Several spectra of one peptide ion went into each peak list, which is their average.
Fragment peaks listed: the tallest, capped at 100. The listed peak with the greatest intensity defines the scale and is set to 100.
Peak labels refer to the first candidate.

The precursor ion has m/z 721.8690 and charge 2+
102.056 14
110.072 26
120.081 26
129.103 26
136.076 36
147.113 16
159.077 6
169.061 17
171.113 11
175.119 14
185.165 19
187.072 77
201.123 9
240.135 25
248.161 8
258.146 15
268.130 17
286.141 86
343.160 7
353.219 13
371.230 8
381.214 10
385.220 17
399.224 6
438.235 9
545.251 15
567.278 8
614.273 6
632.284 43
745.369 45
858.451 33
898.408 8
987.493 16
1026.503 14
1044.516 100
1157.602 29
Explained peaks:
| m/z | ion |
|---|---|
| 147.113 | y1 +K |
| 248.161 | y2 +T |
| 385.220 | y3 +H |
| 545.251 | y4 +C(+57.02) |
| 632.284 | y5 +S |
| 745.369 | y6 +L |
| 858.451 | y7 +I |
| 987.493 | y8 +E |
| 1044.516 | y9 +G |
| 1157.602 | y10 +I |
| 187.072 | b2 +EG |
| 286.141 | b3 +V |
| 399.224 | b4 +I |
| 129.103 | y1-H2O |
| 614.273 | y5-H2O |
| 1026.503 | y9-H2O |
| 169.061 | b2-H2O |
| 268.130 | b3-H2O |
| 381.214 | b4-H2O |
| 438.235 | b5-H2O |
| 567.278 | b6-H2O |
| 102.056 | a1 |
| 159.077 | a2 |
| 258.146 | a3 |
| 371.230 | a4 |
| 171.113 | internal IG |
| 201.123 | internal LS |
| 110.072 | imm. H |
Hits:
- EGVIGEILSC(+57.02)HTK | 99%
PTMs: carbamidomethylation on C10
Formula: C61H103N17O21S
Monoisotopic mass: 1441.7235 Da
Matched intensity: 82%
Backbone bonds with an ion: 11 of 12
Protein: 2,7-anhydro-N-acetylneuraminate hydratase (nanY, P39353)
Protein's organism: Escherichia coli
Stretches of unproven order: E1-G2

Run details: The sample was obtained from Escherichia coli. The data were collected using HCD fragmentation.